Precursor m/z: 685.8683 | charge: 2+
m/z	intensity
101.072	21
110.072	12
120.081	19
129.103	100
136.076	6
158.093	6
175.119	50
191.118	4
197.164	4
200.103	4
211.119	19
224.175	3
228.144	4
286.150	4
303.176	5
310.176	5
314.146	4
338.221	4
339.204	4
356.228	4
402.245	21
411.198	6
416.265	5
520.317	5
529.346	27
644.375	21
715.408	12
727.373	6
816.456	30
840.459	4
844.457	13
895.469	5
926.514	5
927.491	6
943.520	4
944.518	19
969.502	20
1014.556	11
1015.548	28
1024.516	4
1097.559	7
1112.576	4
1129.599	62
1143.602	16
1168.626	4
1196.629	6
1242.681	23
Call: AREAVAELEAGVR (confidence 0.90)
Chemical formula: C57H99N19O20; Theoretical neutral mass: 1369.7314 Da; Error: -6.8 ppm; Intensity explained: 33%; Order taken from the database: A1-R2, A6-E7, A10-G11
Labelled peaks: 175.119 [y1] | 402.245 [y4] | 644.375 [y6] | 969.502 [b9] | 211.119 [b2-NH3] | 1143.602 [y11] | 844.457 [y8] | 1014.556 [y10] | 1097.559 [b11] | 158.093 [y1-NH3] | 1196.629 [b12] | 411.198 [b4-NH3] | 727.373 [b7] | 1168.626 [a12] | 943.520 [y9] | 228.144 [b2] | 840.459 [b8]
Looks chimeric with: KLNAQTADLLQR (2+), giving 303.176 [y2] | 356.228 [b3] | 416.265 [y3] | 529.346 [y4] | 715.408 [y6] | 816.456 [y7] | 944.518 [y8] | 1015.548 [y9] | 1129.599 [y10] | 1242.681 [y11]

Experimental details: The sample originates from Microbacterium sp. The sample: strain: HG3. The peptides come from proteins digested with trypsin. The measurements were made on Q Exactive HF.